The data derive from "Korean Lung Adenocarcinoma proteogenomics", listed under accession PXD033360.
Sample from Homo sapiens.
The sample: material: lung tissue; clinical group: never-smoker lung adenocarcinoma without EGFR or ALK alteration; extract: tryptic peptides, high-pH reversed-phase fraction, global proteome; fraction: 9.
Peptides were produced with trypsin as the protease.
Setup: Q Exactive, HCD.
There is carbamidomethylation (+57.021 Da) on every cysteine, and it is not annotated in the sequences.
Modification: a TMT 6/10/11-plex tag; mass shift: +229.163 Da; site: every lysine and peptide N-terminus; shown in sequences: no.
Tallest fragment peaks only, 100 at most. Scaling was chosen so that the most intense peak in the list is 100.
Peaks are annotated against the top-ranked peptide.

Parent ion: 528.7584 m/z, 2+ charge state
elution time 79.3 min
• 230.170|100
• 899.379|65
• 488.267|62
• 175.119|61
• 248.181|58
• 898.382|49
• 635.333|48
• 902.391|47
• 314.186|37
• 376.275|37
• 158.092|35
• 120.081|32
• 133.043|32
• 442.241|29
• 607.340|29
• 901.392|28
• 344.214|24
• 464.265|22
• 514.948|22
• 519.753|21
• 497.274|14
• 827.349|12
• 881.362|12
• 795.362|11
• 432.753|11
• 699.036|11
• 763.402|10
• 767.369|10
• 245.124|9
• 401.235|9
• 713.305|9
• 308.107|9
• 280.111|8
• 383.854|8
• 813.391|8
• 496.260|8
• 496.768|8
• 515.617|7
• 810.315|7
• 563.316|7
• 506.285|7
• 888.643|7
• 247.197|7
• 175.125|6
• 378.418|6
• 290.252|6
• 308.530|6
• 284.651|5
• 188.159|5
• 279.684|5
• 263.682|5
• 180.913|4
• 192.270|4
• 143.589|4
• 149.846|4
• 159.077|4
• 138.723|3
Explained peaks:
175.119 → y1 +R
713.305 → y6
344.214 → b1 +N
401.235 → b2 +G
488.267 → b3 +S
635.333 → b4 +F
795.362 → b5 +C
158.092 → y1-NH3
245.124 → y2-NH3
607.340 → a4
767.369 → a5
519.753 → precursor-H2O++
120.081 → imm F
133.043 → imm C(cam)
230.170 → whole tag
Assignment: NGSFCSR
Confidence: 95%
Next best: none close
Mods: only the fixed ones; Calculated monoisotopic mass: 1055.5021 Da; Error: +0.1 ppm; Matched intensity: 44%; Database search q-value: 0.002; From protein: Transmembrane protein 168 (TMEM168, Q9H0V1); Location: 533-539